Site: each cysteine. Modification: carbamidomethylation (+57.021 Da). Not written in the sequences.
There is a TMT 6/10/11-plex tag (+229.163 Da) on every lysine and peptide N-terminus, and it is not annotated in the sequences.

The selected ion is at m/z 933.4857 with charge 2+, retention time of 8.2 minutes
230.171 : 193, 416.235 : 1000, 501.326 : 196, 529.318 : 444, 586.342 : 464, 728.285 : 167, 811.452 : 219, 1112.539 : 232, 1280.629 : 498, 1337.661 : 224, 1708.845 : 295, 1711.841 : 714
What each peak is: {"1112.539": "y12", "1280.629": "y14", "1337.661": "y15", "416.235": "b2", "529.318": "b3", "586.342": "b4", "811.452": "b7", "501.326": "a3", "230.171": "intact tag"}
Peptide call: GELGPAGPTGPSGAQGQR
P(correct): 90%
Elemental formula: C75[13C]4H129N24[15N]O27 | Precursor error: -1.4 ppm | Backbone bonds with an ion: 5 of 17 | Protein's organism: Danio rerio | Neutral mass: 1864.957 Da | Residues whose order the peaks leave open: G1-E2, P5-A6, P8-R18

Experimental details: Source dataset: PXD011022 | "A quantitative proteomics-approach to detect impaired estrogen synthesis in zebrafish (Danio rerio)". organism=Danio rerio. Sample details: material: testis; time: 21 days exposure. For digestion, trypsin was used. Note that the instrument was Q Exactive.